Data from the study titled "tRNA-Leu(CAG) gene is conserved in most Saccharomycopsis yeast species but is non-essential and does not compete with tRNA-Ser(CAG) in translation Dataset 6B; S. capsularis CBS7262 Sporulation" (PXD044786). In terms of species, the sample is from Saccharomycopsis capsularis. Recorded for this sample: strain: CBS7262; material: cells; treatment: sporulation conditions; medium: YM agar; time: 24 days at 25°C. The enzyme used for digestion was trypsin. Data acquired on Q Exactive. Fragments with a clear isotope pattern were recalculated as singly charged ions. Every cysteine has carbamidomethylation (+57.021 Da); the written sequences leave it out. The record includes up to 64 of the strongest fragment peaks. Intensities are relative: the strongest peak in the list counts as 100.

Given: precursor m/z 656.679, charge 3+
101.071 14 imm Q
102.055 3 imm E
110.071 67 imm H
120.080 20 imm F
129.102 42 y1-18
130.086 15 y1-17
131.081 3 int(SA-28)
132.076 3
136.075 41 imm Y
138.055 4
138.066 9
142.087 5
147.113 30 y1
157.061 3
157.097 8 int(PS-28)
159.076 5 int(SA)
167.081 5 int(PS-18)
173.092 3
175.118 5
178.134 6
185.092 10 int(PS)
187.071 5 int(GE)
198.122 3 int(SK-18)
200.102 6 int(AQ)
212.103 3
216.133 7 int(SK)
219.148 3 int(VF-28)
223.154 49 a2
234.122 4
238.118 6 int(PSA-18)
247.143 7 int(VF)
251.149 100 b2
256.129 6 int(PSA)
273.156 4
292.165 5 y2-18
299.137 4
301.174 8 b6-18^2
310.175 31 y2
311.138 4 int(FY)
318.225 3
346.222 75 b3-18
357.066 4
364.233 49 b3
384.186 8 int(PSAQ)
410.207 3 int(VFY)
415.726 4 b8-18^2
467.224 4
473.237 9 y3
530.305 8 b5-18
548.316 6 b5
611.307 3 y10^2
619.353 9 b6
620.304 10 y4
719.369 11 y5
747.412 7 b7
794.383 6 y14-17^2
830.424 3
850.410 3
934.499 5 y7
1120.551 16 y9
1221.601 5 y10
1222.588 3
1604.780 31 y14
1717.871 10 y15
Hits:
* HLIPSAQTGESKVFYYK, probability 99%
Modified residues: none; Molecular formula: C92H138N22O26; Theoretical neutral mass: 1967.0153 Da; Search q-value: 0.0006; Measured neutral mass: 1967.015 Da; Stretches of unproven order: H1-L2, P4-S5, G9-E10, S11-K12